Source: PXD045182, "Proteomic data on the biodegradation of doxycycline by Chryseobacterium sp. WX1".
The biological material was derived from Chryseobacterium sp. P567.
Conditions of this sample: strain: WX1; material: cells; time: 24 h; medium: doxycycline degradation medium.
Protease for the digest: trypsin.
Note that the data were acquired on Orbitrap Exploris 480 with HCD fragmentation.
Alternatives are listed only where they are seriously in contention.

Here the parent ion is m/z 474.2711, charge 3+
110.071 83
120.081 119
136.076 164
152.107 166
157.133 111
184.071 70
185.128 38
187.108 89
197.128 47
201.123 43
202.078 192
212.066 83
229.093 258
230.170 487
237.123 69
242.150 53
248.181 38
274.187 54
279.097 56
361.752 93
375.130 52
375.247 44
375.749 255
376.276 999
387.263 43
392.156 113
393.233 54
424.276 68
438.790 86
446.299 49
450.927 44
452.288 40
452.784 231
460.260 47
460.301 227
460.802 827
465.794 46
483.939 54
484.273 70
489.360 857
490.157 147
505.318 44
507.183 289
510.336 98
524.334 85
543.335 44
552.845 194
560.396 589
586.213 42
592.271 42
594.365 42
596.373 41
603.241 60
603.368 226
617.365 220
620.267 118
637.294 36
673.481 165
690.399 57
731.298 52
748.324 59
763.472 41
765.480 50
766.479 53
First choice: NNYDLQIALK(+229.16) (very strong, 99%)
PTMs: a TMT 6/10/11-plex tag on K10; Monoisotopic mass: 1419.7925 Da; Share of listed intensity explained: 51%; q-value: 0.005; Observed mass: 1419.791 Da
Assigned peaks:
ion	m/z
y1	376.276
y2	489.360
y3	560.396
y4	673.481
b2	229.093
b3	392.156
b4	507.183
b5	620.267
b6	748.324
b2-NH3	212.066
b3-NH3	375.130
b4-NH3	490.157
b5-NH3	603.241
b6-NH3	731.298
a5	592.271
int(IA-CO)	157.133
int(IA)	185.128
int(LQ)	242.150
int(YD)	279.097
imm(Y)	136.076
cleaved tag	230.170